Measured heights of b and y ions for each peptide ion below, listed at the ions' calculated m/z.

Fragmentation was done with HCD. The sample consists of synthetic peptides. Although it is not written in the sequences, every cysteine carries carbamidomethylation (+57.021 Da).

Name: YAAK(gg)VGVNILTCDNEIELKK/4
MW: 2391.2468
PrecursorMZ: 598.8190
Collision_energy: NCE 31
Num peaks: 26
147.113 39 y(1)
235.108 85 b(2)
275.208 32 y(2)
306.145 13 b(3)
388.292 32 y(3)
402.224 4 b(7)++
459.246 6 b(8)++
494.769 5 y(8)++
517.334 51 y(4)
548.283 19 b(4)
574.784 51 y(9)++
622.854 5 b(11)++
625.308 100 y(10)++
630.419 36 y(5)
647.351 25 b(5)
681.850 54 y(11)++
704.373 25 b(6)
738.392 16 y(12)++
759.461 15 y(6)
803.441 23 b(7)
873.504 37 y(7)
917.484 27 b(8)
922.993 6 y(16)++
988.531 51 y(8)
1030.568 8 b(9)
1148.562 46 y(9)

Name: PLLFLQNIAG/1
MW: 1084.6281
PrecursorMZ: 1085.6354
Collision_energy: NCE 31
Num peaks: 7
211.144 64 b(2)
324.228 98 b(3)
471.297 100 b(4)
584.381 37 b(5)
712.439 53 b(6)
826.482 43 b(7)
939.566 28 b(8)

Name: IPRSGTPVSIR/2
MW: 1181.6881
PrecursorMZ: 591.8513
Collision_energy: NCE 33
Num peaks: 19
175.119 100 y(1)
211.144 6 b(2)
288.203 8 y(2)
355.203 5 b(7)++
367.245 18 b(3)
375.235 7 y(3)
404.737 5 b(8)++
448.253 10 b(9)++
486.783 42 y(9)++
504.795 6 b(10)++
535.309 60 y(10)++
571.356 27 y(5)
612.346 20 b(6)
672.404 3 y(6)
729.425 24 y(7)
808.468 30 b(8)
816.457 59 y(8)
895.500 27 b(9)
1008.584 24 b(10)

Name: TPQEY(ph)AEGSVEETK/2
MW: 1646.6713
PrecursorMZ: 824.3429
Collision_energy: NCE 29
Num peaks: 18
147.113 7 y(1)
199.108 11 b(2)
248.160 49 y(2)
327.166 8 b(3)
377.203 19 y(3)
456.209 11 b(4)
506.246 33 y(4)
692.346 8 y(6)
699.239 24 b(5)
725.293 27 y(12)++
749.368 65 y(7)
770.276 6 b(6)
773.819 100 y(13)++
878.410 22 y(8)
949.447 29 y(9)
1192.477 25 y(10)
1271.483 8 b(11)
1321.520 33 y(11)

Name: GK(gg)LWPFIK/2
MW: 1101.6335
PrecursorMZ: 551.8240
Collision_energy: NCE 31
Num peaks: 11
147.113 27 y(1)
260.197 16 y(2)
300.167 28 b(2)
407.265 8 y(3)
413.251 11 b(3)
504.318 100 y(4)
523.313 8 y(7)++
599.330 12 b(4)
690.397 52 y(5)
803.481 70 y(6)
843.451 8 b(6)

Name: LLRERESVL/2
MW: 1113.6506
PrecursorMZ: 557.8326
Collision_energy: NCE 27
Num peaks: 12
132.102 7 y(1)
227.175 3 b(2)
231.170 3 y(2)
383.277 4 b(3)
399.235 10 b(6)++
442.751 7 b(7)++
444.749 4 y(7)++
492.285 16 b(8)++
501.291 100 y(8)++
512.319 8 b(4)
603.346 8 y(5)
732.389 6 y(6)

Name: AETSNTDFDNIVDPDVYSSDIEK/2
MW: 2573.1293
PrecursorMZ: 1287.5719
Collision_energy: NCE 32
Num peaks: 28
147.113 3 y(1)
201.087 6 b(2)
276.155 6 y(2)
302.135 4 b(3)
389.239 6 y(3)
503.210 3 b(5)
504.266 8 y(4)
591.298 13 y(5)
604.257 5 b(6)
678.330 28 y(6)
719.284 6 b(7)
841.394 32 y(7)
866.353 3 b(8)
940.462 14 y(8)
981.380 4 b(9)
1055.489 5 y(9)
1095.422 4 b(10)
1152.542 100 y(10)
1208.507 9 b(11)
1267.569 43 y(11)
1307.575 1 b(12)
1366.637 32 y(12)
1422.602 1 b(13)
1479.721 5 y(13)
1593.764 6 y(14)
1708.791 4 y(15)
1855.860 2 y(16)
1970.887 2 y(17)

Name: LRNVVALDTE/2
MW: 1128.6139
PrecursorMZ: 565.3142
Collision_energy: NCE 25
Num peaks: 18
148.060 53 y(1)
249.108 100 y(2)
270.192 3 b(2)
291.690 1 b(5)++
327.208 7 b(6)++
364.135 34 y(3)
383.750 9 b(7)++
441.264 21 b(8)++
477.219 13 y(4)
483.304 17 b(4)
491.788 57 b(9)++
548.256 17 y(5)
582.372 77 b(5)
647.325 4 y(6)
653.409 69 b(6)
766.493 96 b(7)
881.520 99 b(8)
982.568 29 b(9)